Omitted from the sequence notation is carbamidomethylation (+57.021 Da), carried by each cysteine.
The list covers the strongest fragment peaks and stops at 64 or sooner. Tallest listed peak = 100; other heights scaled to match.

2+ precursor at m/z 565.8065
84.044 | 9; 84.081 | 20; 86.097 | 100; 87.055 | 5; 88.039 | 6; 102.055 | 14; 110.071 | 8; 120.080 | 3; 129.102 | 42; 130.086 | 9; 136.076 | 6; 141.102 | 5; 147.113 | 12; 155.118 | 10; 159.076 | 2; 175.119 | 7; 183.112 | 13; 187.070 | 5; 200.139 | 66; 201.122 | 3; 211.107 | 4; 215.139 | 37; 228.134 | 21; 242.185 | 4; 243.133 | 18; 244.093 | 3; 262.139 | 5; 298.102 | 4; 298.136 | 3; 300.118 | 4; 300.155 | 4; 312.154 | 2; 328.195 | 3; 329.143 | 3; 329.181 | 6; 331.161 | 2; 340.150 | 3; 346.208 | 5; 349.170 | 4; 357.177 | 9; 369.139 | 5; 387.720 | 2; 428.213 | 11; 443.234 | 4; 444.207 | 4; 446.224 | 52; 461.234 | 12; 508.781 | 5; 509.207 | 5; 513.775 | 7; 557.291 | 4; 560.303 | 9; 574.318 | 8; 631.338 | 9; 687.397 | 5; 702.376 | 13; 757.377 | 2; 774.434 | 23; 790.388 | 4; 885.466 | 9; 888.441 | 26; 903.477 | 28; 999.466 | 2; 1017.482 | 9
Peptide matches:
- EQVSLEVQAK 0.55
- EVQSLEVQAK 0.45
Ions assigned (best match):
y1 147.113
y3 346.208
y5 574.318
y6 687.397
y7 774.434
y7^2+ 387.720
b3 357.177
b4 444.207
b5 557.291
y1-H2O 129.102
y1-NH3 130.086
y2-H2O 200.139
y2-NH3 201.122
y3-H2O 328.195
b3-NH3 340.150
a1 102.055
a3 329.181
internal-EVQA 428.213
imm. E-H2O 84.044
imm. K-NH3 84.081
imm. L/I 86.097
Another precursor seems to contribute: IEGEAAVDQAK/2 at m/z 565.79, with b2 243.133, b3 300.155, y4 461.234, y5 560.303, y6 631.338, y7 702.376, y9 888.441, y10 1017.482

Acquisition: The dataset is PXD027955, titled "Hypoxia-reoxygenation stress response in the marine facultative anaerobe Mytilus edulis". This one is from Mytilus edulis. The digest was prepared with trypsin. Instrument | Q Exactive.